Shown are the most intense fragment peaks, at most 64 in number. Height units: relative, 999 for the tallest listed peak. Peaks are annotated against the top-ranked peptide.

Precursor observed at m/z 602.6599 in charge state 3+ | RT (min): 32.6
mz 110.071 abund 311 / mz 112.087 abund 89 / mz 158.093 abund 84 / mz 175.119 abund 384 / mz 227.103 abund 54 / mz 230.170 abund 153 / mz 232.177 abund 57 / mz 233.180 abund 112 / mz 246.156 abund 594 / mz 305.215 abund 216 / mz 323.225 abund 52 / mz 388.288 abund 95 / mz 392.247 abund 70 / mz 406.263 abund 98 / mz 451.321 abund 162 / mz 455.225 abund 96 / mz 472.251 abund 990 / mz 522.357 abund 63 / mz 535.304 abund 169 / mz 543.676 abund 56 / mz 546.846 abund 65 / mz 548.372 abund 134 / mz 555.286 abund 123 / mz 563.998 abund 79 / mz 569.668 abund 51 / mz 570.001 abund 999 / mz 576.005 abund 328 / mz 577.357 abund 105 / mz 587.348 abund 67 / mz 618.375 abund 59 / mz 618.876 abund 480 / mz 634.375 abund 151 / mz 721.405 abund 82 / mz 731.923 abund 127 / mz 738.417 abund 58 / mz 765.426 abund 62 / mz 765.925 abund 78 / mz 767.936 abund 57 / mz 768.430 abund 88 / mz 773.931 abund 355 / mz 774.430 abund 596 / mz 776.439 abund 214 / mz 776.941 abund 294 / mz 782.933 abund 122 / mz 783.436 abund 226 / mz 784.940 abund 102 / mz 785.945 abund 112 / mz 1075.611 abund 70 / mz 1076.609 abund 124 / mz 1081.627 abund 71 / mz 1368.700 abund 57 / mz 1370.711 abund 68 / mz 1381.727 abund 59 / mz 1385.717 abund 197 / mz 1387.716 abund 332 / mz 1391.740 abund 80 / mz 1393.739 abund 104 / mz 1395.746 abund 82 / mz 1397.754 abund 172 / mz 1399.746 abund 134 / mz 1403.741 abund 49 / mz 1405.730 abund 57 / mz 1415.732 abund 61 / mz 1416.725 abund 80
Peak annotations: 175.119 is y1, 246.156 is y2, 472.251 is y4, 406.263 is b1, 535.304 is b2, 634.375 is b3, 721.405 is b4, 577.357 is b5^2+, 158.093 is y1-17, 455.225 is y4-17, 555.286 is y5-98, 587.348 is y8-98^2+, 618.876 is b6-98^2+, 731.923 is b8-98^2+, 570.001 is precursor-98^3+, 227.103 is internal PE, 112.087 is Imm-R-17, 305.215 is cleaved tag
Candidate sequences:
- (+304.21)-TEVSK(+304.21)T(+79.97)PEAR [99%]
Modified residues: a TMTpro tag on the N-terminus, a TMTpro tag on K5 and phosphorylation on T6
Molecular formula: C62[13C]14H131N16[15N]4O27P
Calculated mass: 1804.9581 Da
Mass error: -0.1 ppm
Share of listed intensity explained: 45%
Cleavages seen: 8 of 9
Taxon: Homo sapiens
Neutral mass: 1804.958 Da
Peptide ends: one end was not made by the enzyme

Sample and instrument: Sample: Homo sapiens. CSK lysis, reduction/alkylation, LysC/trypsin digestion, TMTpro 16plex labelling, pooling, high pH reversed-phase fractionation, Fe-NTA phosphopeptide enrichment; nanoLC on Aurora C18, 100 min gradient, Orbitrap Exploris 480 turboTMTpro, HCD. Conditions of this sample: strain: HEC-50B; material: cells; time: 12 days culture; extract: phosphopeptides (Fe-NTA enrichment); mixed conditions: wild type and MAPK14 knockout, 2D monolayer and 3D spheroid; fraction: 2. The digest was prepared with trypsin. The fragmentation method was HCD, and the measurements were made on Orbitrap Exploris 480.